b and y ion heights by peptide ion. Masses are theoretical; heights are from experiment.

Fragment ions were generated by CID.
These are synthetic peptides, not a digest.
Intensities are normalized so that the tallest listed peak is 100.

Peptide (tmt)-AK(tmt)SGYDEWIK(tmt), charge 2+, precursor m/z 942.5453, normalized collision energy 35
(301.21 3%) "b1+" | (376.28 23%) "y1+" | (489.36 10%) "y2+" |
(540.81 6%) "b6++" | (541.79 1%) "y6++" | (605.33 8%) "b7++" |
(658.47 12%) "b2+" | (675.44 25%) "y3+" | (698.37 12%) "b8++" |
(745.50 6%) "b3+" | (754.91 8%) "b9++" | (792.45 15%) "y9++" |
(802.52 4%) "b4+" | (804.48 68%) "y4+" | (919.51 12%) "y5+" |
(965.58 4%) "b5+" | (1080.61 100%) "b6+" | (1082.57 5%) "y6+" |
(1139.59 10%) "y7+" | (1209.65 19%) "b7+" | (1226.63 13%) "y8+" |
(1395.73 14%) "b8+" | (1508.81 18%) "b9+" | (1583.88 2%) "y9+"

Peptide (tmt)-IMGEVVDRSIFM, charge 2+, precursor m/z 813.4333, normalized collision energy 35
(297.13 6%) "y2+" | (343.25 24%) "b1+" | (474.29 13%) "b2+" |
(531.32 6%) "b3+" | (565.32 19%) "b8++" | (608.83 23%) "b9++" |
(642.31 3%) "y11++" | (653.34 83%) "y5+" | (660.36 36%) "b4+" |
(665.37 52%) "b10++" | (738.91 100%) "b11++" | (759.43 31%) "b5+" |
(768.37 12%) "y6+" | (858.50 26%) "b6+" | (867.44 13%) "y7+" |
(966.51 30%) "y8+" | (973.52 84%) "b7+" | (1095.55 6%) "y9+" |
(1152.57 38%) "y10+" | (1216.66 3%) "b9+" | (1283.61 64%) "y11+" |
(1329.74 7%) "b10+"

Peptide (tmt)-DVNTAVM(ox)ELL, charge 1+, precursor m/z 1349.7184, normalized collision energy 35
(444.27 10%) "b2+" | (558.31 24%) "b3+" | (659.36 31%) "b4+" |
(730.39 61%) "b5+" | (829.46 100%) "b6+" | (976.50 21%) "b7+" |
(1105.54 42%) "b8+" | (1218.62 39%) "b9+"

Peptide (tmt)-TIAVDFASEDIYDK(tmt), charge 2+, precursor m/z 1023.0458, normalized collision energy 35
(331.22 12%) "b1+" | (376.28 47%) "y1+" | (444.30 19%) "b2+" |
(491.30 9%) "y2+" | (515.34 35%) "b3+" | (614.41 25%) "b4+" |
(654.37 19%) "y3+" | (729.43 100%) "b5+" | (767.45 47%) "y4+" |
(876.50 24%) "b6+" | (882.48 20%) "y5+" | (947.54 30%) "b7+" |
(1011.52 7%) "y6+" | (1034.57 5%) "b8+" | (1098.55 34%) "y7+" |
(1163.61 12%) "b9+" | (1169.59 27%) "y8+" | (1278.64 51%) "b10+" |
(1316.66 98%) "y9+" | (1391.73 17%) "b11+" | (1431.68 44%) "y10+" |
(1530.75 21%) "y11+" | (1554.79 9%) "b12+" | (1601.79 23%) "y12+" |
(1669.82 47%) "b13+" | (1714.87 10%) "y13+"

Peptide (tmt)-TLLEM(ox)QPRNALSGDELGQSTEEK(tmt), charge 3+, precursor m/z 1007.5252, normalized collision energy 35
(376.28 8%) "y1+" | (444.30 4%) "b2+" | (505.32 8%) "y2+" |
(557.39 8%) "b3+" | (686.43 12%) "b4+" | (735.41 4%) "y4+" |
(822.44 8%) "y5+" | (833.46 4%) "b5+" | (886.46 50%) "b14++" |
(950.50 4%) "y6+" | (950.99 100%) "b15++" | (961.52 8%) "b6+" |
(982.00 4%) "y16++" | (1030.53 8%) "y17++" | (1100.07 12%) "b18++" |
(1120.60 8%) "y8+" | (1143.58 8%) "b19++" | (1168.07 8%) "y19++" |
(1232.59 12%) "y20++" | (1249.65 38%) "y9+" | (1258.63 12%) "b21++" |
(1289.14 4%) "y21++" | (1323.15 17%) "b22++" | (1345.68 4%) "y22++" |
(1364.67 8%) "y10+" | (1399.76 12%) "b10+" | (1508.73 4%) "y12+"

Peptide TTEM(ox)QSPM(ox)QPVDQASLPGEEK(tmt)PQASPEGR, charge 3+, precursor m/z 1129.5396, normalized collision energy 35
(458.24 4%) "y4+" | (545.27 2%) "y5+" | (599.84 4%) "y9++" |
(607.24 2%) "b5+" | (616.30 1%) "y6+" | (664.36 3%) "y10++" |
(694.27 5%) "b6+" | (728.88 2%) "y11++" | (757.39 2%) "y12++" |
(805.92 100%) "y13++" | (841.42 9%) "y8+" | (862.46 15%) "y14++" |
(905.98 22%) "y15++" | (938.36 2%) "b8+" | (941.50 6%) "y16++" |
(1005.53 13%) "y17++" | (1063.04 24%) "y18++" | (1066.42 9%) "b9+" |
(1112.57 3%) "y19++" | (1161.10 49%) "y20++" | (1163.47 1%) "b10+" |
(1198.67 1%) "y9+" | (1225.13 7%) "y21++" | (1262.54 4%) "b11+" |
(1273.60 7%) "b21++" | (1298.65 3%) "y22++" | (1347.17 86%) "y23++" |
(1377.57 4%) "b12+" | (1390.69 29%) "y24++" | (1421.68 3%) "b24++" |
(1454.72 5%) "y25++" | (1456.76 5%) "y11+" | (1465.19 7%) "b25++" |
(1505.62 2%) "b13+" | (1576.66 3%) "b14+" | (1578.24 4%) "b27++" |
(1610.83 3%) "y13+" | (1663.69 2%) "b15+" | (1776.78 13%) "b16+"

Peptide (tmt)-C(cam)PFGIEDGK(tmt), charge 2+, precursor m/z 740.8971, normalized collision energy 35
(339.19 2%) "y4++" | (376.28 9%) "y1+" | (390.20 43%) "b1+" |
(433.30 100%) "y2+" | (487.25 3%) "b2+" | (497.77 1%) "y7++" |
(546.30 4%) "y8++" | (548.32 13%) "y3+" | (634.32 9%) "b3+" |
(677.37 23%) "y4+" | (691.34 13%) "b4+" | (790.45 7%) "y5+" |
(804.43 12%) "b5+" | (847.47 17%) "y6+" | (933.47 13%) "b6+" |
(994.54 4%) "y7+" | (1048.50 90%) "b7+" | (1091.59 78%) "y8+" |
(1105.52 4%) "b8+"

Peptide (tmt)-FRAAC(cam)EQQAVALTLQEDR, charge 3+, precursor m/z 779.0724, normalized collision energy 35
(290.15 5%) "y2+" | (330.67 4%) "y5++" | (377.24 7%) "b1+" |
(418.23 4%) "b5++" | (419.19 2%) "y3+" | (437.74 2%) "y7++" |
(473.25 11%) "y8++" | (482.75 11%) "b6++" | (533.34 5%) "b2+" |
(546.78 16%) "b7++" | (547.25 20%) "y4+" | (558.31 4%) "y10++" |
(604.38 15%) "b3+" | (610.81 73%) "b8++" | (622.34 11%) "y11++" |
(646.32 100%) "b9++" | (660.33 22%) "y5+" | (675.41 9%) "b4+" |
(686.36 5%) "y12++" | (695.86 45%) "b10++" | (731.38 87%) "b11++" |
(750.89 31%) "y13++" | (761.38 78%) "y6+" | (787.92 9%) "b12++" |
(830.90 9%) "y14++" | (835.44 4%) "b5+" | (838.44 18%) "b13++" |
(866.42 5%) "y15++" | (874.46 33%) "y7+" | (894.99 5%) "b14++" |
(901.94 4%) "y16++" | (945.50 58%) "y8+" | (959.01 9%) "b15++" |
(964.49 5%) "b6+" | (979.99 7%) "y17++" | (1023.54 16%) "b16++" |
(1044.57 29%) "y9+" | (1081.05 51%) "b17++" | (1092.55 13%) "b7+" |
(1115.61 18%) "y10+" | (1220.60 4%) "b8+" | (1243.66 4%) "y11+" |
(1291.64 4%) "b9+" | (1371.72 2%) "y12+" | (1390.71 4%) "b10+" |
(1461.75 2%) "b11+"

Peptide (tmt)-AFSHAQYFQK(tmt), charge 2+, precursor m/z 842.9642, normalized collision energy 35
(301.21 33%) "b1+" | (372.21 3%) "b5++" | (376.28 46%) "y1+" |
(436.23 4%) "b6++" | (448.28 39%) "b2+" | (504.33 37%) "y2+" |
(507.28 12%) "y6++" | (517.77 13%) "b7++" | (535.31 49%) "b3+" |
(575.81 8%) "y7++" | (591.30 4%) "b8++" | (619.33 6%) "y8++" |
(651.40 74%) "y3+" | (655.33 10%) "b9++" | (672.37 77%) "b4+" |
(692.86 20%) "y9++" | (743.40 70%) "b5+" | (814.47 85%) "y4+" |
(871.46 60%) "b6+" | (942.52 66%) "y5+" | (1013.56 100%) "y6+" |
(1034.53 44%) "b7+" | (1150.62 57%) "y7+" | (1181.59 25%) "b8+" |
(1237.65 55%) "y8+" | (1309.65 30%) "b9+" | (1384.72 23%) "y9+"

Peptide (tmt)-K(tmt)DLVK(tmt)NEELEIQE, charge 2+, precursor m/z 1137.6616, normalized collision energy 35
(587.43 3%) "b1+" | (693.46 6%) "b6++" | (702.46 20%) "b2+" |
(757.98 14%) "b7++" | (815.54 4%) "b3+" | (822.50 30%) "b8++" |
(879.04 19%) "b9++" | (914.61 6%) "b4+" | (943.56 100%) "b10++" |
(1000.11 34%) "b11++" | (1064.14 57%) "b12++" | (1271.87 3%) "b5+" |
(1360.72 5%) "y9+" | (1385.91 1%) "b6+" | (1459.78 3%) "y10+" |
(1514.95 1%) "b7+" | (1572.87 9%) "y11+" | (1643.99 2%) "b8+" |
(1687.90 3%) "y12+" | (1757.08 2%) "b9+"

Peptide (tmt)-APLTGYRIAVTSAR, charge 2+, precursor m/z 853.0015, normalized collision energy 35
(301.21 60%) "b1+" | (434.24 12%) "y4+" | (494.79 8%) "b7++" |
(511.34 20%) "b3+" | (533.30 8%) "y5+" | (547.31 8%) "y10++" |
(586.85 8%) "b9++" | (597.83 8%) "y11++" | (604.34 16%) "y6+" |
(612.39 16%) "b4+" | (636.39 8%) "b10++" | (669.41 16%) "b5+" |
(686.91 12%) "b11++" | (702.90 76%) "y13++" | (717.43 32%) "y7+" |
(730.43 28%) "b12++" | (765.95 60%) "b13++" | (832.48 100%) "b6+" |
(988.58 12%) "b7+" | (1093.61 8%) "y10+" | (1101.66 4%) "b8+" |
(1172.70 4%) "b9+" | (1194.66 4%) "y11+" | (1271.77 8%) "b10+" |
(1404.80 20%) "y13+" | (1459.85 12%) "b12+" | (1530.88 52%) "b13+"

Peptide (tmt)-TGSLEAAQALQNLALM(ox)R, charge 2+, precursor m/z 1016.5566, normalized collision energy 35
(475.27 25%) "b3+" | (588.36 25%) "b4+" | (717.40 75%) "b5+" |
(788.44 50%) "b6+" | (859.47 75%) "b7+" | (861.46 50%) "y7+" |
(974.55 50%) "y8+" | (987.53 100%) "b8+" | (1058.57 50%) "b9+" |
(1171.65 50%) "b10+" | (1173.64 25%) "y10+" | (1244.68 25%) "y11+" |
(1299.71 25%) "b11+" | (1315.72 75%) "y12+" | (1413.75 25%) "b12+" |
(1526.84 50%) "b13+" | (1597.87 25%) "b14+"